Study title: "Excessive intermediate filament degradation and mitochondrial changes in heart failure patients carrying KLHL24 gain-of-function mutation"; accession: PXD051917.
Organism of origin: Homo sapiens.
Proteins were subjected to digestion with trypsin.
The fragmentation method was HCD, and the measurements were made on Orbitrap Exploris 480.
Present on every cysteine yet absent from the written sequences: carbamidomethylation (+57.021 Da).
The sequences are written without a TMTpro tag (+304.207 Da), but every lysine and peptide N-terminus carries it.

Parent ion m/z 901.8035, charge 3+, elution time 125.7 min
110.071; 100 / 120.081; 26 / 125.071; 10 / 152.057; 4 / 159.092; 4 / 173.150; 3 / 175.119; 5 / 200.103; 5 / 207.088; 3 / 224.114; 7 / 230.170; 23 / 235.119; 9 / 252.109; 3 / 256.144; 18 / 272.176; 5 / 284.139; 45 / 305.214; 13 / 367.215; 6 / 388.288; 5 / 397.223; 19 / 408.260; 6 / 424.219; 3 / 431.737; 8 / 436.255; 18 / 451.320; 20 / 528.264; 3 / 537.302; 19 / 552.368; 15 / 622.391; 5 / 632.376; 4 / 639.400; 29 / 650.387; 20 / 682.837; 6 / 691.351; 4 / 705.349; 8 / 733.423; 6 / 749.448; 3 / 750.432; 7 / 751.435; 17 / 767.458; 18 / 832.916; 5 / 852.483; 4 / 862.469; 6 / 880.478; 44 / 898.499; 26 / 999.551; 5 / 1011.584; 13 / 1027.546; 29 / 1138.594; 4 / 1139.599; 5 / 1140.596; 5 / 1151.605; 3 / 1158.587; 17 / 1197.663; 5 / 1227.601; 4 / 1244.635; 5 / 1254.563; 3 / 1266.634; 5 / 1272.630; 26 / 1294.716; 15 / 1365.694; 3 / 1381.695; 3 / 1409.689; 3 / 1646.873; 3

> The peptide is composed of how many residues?
The peptide is 17 residues long.

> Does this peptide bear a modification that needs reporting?
The answer is no.

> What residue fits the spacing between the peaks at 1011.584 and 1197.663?
Measured gap 186.079 versus residue mass 186.079: a match to tryptophan (W).

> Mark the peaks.
y1 +K = 451.320, y2 +T = 552.368, y3 +S = 639.400, y4 +Q = 767.458, y5 +M = 898.499, y6 +I = 1011.584, y7 +W = 1197.663, y8 +P = 1294.716, b1 +M = 436.255, b2 +T = 537.302, b3 +I = 650.387, b4 +T = 751.435, b5 +E = 880.478, b6 +F = 1027.546, b7 +M = 1158.587, b8 +N = 1272.630, b9 +H = 1409.689, b9++ = 705.349, y4-H2O = 749.448, y4-NH3 = 750.432, b3-H2O = 632.376, b4-H2O = 733.423, b5-H2O = 862.469, a1 = 408.260, a3 = 622.391, a5 = 852.483, a6 = 999.551, a8 = 1244.635, a9 = 1381.695, internal NH-CO = 224.114, internal HP = 235.119, internal NH = 252.109, internal PW-CO = 256.144, internal PW = 284.139, internal PWI = 397.223, internal PWIM = 528.264, Imm-H = 110.071, Imm-F = 120.081, Imm-W = 159.092, tag ion = 305.214

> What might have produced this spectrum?
MTITEFMNHPWIMQSTK, probability 0.99

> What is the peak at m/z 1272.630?
Ion b8 is the peak at m/z 1272.630: the first 8 residues (MTITEFMN), charge 1+.

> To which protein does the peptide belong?
MAP kinase-activated protein kinase 2 (MAPKAPK2, P49137), residues 314 to 330.

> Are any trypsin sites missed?
Missed sites: 0.

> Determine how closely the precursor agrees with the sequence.
The calculated value is m/z 901.8033, and the resulting error is +0.3 ppm.